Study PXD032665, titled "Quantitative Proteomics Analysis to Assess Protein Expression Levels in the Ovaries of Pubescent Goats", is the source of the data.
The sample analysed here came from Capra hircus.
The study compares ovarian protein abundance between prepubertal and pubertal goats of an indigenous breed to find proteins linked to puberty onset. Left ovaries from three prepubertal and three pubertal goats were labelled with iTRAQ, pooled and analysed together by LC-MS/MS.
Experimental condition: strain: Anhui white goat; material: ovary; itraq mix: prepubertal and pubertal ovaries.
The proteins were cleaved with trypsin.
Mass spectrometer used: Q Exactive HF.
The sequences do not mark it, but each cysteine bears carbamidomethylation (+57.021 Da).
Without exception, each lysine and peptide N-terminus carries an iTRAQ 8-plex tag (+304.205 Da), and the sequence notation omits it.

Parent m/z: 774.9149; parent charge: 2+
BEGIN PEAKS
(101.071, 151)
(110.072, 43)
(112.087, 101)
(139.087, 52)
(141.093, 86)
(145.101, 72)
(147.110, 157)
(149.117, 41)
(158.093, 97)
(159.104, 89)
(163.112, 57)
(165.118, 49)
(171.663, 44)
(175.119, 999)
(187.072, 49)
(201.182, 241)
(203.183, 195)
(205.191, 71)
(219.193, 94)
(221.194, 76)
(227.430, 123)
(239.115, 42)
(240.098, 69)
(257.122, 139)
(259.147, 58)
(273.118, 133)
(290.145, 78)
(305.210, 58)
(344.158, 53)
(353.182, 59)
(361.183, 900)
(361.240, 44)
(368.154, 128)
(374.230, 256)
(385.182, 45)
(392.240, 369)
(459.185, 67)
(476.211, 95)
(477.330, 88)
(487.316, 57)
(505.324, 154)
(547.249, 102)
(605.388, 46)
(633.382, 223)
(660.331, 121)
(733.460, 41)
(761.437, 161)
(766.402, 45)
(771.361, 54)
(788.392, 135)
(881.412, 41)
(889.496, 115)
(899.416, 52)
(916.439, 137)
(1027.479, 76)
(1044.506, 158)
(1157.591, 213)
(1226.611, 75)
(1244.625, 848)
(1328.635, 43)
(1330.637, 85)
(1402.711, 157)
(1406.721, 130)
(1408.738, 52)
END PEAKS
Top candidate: SLQQQLADADR
Probability correct: 0.99
Modified residues: only the fixed ones; Calculated mass: 1547.8210 Da; Error: -3.7 ppm; Share of listed intensity explained: 59%; Observed mass: 1547.815 Da; Stretches of unproven order: none
Annotated peaks:
m/z 101.071: immonium Q
m/z 112.087: immonium R-17
m/z 158.093: y1-17
m/z 175.119: y1
m/z 187.072: internal AD
m/z 257.122: internal QQ
m/z 273.118: y2-17
m/z 290.145: y2
m/z 305.210: tag ion
m/z 344.158: y3-17
m/z 361.183: y3
m/z 385.182: internal QQQ
m/z 392.240: b1
m/z 459.185: y4-17
m/z 476.211: y4
m/z 477.330: a2
m/z 487.316: b2-18
m/z 505.324: b2
m/z 547.249: y5
m/z 605.388: a3
m/z 633.382: b3
m/z 660.331: y6
m/z 761.437: b4
m/z 766.402: precursor-17^2
m/z 771.361: y7-17
m/z 788.392: y7
m/z 889.496: b5
m/z 899.416: y8-17
m/z 916.439: y8
m/z 1027.479: y9-17
m/z 1044.506: y9
m/z 1157.591: y10